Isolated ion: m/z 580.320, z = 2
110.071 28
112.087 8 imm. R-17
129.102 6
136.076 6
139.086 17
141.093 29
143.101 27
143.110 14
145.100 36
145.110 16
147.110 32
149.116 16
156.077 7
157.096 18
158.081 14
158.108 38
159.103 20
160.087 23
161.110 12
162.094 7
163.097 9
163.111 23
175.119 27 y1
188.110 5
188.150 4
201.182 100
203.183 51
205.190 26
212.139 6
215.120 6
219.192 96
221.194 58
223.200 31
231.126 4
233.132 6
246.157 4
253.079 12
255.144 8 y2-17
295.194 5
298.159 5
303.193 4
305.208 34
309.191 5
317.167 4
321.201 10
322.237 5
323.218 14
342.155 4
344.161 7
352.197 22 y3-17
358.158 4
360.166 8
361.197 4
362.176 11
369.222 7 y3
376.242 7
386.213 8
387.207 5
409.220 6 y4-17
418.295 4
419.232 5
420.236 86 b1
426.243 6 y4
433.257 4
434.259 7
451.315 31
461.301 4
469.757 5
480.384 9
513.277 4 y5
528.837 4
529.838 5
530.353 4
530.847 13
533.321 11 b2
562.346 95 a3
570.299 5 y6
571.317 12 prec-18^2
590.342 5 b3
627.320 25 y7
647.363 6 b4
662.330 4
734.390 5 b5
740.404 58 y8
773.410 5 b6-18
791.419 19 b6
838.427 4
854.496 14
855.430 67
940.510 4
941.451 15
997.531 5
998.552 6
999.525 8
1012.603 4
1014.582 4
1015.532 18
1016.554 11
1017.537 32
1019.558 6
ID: (itraq8)-DIGGSGPPR
Probability correct: 99%
Formula: C42[13C]7H82N15[15N]O16 | Calculated monoisotopic mass: 1158.6300 Da | Explained intensity: 25% | Cleavages seen: 7 of 8 | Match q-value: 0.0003 | Species: Penaeus vannamei | Measured neutral mass: 1158.625 Da | Order taken from the database: none

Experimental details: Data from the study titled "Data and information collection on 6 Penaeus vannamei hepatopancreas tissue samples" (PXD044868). This sample is of Penaeus vannamei origin. Peptides were produced with trypsin as the protease. Data were collected on Q Exactive HF.